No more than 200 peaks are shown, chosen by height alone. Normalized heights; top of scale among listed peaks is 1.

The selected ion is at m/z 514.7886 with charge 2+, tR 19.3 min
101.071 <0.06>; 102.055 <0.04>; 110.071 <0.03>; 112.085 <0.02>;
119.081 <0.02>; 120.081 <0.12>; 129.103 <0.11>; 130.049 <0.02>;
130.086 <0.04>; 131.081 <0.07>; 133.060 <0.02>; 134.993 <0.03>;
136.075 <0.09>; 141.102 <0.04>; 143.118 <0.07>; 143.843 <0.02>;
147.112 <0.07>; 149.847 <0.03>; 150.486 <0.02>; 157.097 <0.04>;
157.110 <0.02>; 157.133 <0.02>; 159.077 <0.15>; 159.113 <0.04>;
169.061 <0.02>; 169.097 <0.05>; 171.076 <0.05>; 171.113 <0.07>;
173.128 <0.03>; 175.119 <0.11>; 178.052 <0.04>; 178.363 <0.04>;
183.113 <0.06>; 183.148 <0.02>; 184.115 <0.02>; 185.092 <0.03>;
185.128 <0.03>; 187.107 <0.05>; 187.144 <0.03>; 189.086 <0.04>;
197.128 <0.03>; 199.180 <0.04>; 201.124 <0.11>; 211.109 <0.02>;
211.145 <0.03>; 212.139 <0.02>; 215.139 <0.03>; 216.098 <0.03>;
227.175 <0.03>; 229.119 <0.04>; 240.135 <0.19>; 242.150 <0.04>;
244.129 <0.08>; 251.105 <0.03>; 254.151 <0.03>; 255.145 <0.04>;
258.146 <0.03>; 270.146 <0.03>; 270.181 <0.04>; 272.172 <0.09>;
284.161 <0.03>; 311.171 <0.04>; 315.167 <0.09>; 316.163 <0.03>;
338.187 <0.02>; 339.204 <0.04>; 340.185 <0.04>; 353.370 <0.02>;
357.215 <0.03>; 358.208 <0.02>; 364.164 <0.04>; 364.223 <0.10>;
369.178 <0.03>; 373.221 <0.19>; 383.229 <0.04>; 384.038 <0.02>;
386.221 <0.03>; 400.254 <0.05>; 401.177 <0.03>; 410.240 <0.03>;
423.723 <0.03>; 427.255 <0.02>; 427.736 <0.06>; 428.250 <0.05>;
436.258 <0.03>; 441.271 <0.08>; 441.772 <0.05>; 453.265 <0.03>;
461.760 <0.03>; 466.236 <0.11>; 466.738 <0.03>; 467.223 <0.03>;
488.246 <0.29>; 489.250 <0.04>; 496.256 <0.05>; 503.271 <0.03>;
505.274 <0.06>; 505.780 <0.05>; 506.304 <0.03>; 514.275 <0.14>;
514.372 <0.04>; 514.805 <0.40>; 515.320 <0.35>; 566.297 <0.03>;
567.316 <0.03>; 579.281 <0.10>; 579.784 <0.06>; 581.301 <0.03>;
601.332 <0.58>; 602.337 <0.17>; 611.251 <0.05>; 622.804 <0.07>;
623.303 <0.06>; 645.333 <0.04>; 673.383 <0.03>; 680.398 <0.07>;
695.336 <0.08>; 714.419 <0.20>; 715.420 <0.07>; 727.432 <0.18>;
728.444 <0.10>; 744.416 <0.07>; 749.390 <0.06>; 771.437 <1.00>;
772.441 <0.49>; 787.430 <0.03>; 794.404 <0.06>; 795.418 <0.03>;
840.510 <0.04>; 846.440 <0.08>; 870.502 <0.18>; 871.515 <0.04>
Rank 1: ASVGLLDTPR
Assignment confidence: 99%
Modifications: none | Chemical formula: C44H77N13O15 | Precursor error: -3.5 ppm | Intensity explained: 51% | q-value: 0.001 | From protein: Calcium-regulated heat-stable protein 1 (CARHSP1, Q9Y2V2) | Observed mass: 1027.563 Da | Residues the ladder does not order: A1-S2
Matched peaks:
129.103,internal VG-28
131.081,a2
143.118,internal GL-28
157.097,internal VG
157.110,y1-18
159.077,b2
159.113,internal SV-28
169.097,internal SV-18
171.113,internal GL
175.119,y1
187.107,internal SV
199.180,internal LL-28
201.124,internal LD-28
227.175,internal LL
229.119,internal LD
240.135,b3-18
244.129,internal SVG
255.145,y2-17
258.146,b3
270.181,internal VGL
272.172,y2
315.167,b4
357.215,internal SVGL
373.221,y3
386.221,y7^2
400.254,a5
410.240,b5-18
428.250,b5
488.246,y4
489.250,y4+i
601.332,y5
602.337,y5+i
714.419,y6
715.420,y6+i
771.437,y7
772.441,y7+i
870.502,y8

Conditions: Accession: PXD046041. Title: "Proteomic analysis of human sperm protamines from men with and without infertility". Sample species: Homo sapiens. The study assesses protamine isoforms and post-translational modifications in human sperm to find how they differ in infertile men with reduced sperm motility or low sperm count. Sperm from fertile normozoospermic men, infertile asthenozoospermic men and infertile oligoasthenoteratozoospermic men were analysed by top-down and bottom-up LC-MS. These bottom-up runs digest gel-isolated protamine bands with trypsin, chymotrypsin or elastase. The sample: material: sperm; extract: acid-extracted protamines, gel bands of protamine 1 and 2. Proteins were subjected to digestion with trypsin. Instrument for these spectra: Orbitrap Fusion Lumos.